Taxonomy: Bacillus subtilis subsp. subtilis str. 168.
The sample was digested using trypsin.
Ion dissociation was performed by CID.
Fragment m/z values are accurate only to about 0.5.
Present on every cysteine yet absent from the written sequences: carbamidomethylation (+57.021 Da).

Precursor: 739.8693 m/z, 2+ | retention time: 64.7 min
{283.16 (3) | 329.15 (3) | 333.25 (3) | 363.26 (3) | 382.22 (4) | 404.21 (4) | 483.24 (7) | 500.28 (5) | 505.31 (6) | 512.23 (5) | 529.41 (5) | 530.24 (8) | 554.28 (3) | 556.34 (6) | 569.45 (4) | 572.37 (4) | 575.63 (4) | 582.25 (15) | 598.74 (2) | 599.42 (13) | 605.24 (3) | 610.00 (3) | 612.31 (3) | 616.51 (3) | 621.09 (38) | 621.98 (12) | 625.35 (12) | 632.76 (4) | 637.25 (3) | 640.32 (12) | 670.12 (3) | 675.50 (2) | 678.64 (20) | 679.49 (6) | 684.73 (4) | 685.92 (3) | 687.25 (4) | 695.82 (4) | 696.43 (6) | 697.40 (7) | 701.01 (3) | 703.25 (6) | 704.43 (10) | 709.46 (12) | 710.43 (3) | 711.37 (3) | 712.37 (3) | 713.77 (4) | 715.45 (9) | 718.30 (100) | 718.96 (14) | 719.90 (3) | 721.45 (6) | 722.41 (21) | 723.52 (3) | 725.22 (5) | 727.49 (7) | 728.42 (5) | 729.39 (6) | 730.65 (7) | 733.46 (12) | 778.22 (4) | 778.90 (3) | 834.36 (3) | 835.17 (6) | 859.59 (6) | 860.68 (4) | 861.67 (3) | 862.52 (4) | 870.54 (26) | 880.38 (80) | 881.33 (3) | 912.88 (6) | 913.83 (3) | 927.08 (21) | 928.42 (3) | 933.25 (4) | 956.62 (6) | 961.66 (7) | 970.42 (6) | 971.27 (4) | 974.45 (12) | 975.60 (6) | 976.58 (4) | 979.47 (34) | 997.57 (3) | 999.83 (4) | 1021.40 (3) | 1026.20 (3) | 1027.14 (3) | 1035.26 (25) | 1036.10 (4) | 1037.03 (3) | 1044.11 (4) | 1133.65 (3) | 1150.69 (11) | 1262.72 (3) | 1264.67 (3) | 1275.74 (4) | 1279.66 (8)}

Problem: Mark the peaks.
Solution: 329.15 [b3+], 333.25 [y3+], 404.21 [y4+], 483.24 [b4-NH3+], 500.28 [b4+], 505.31 [y5+], 582.25 [b5-NH3+], 599.42 [b5+], 640.32 [y11++], 704.43 [y12++], 715.45 [y7-H2O+], 729.39 [b6-NH3+], 733.46 [y7+], 862.52 [y8-H2O+], 880.38 [y8+], 881.33 [y8+ isotope], 974.45 [b8+], 975.60 [b8+ isotope], 979.47 [y9+], 1150.69 [y10+], 1275.74 [b11+], 1279.66 [y11+]

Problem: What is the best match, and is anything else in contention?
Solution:
1. AQEK[Carbamyl]VFPMTAEGK (prob. 90%)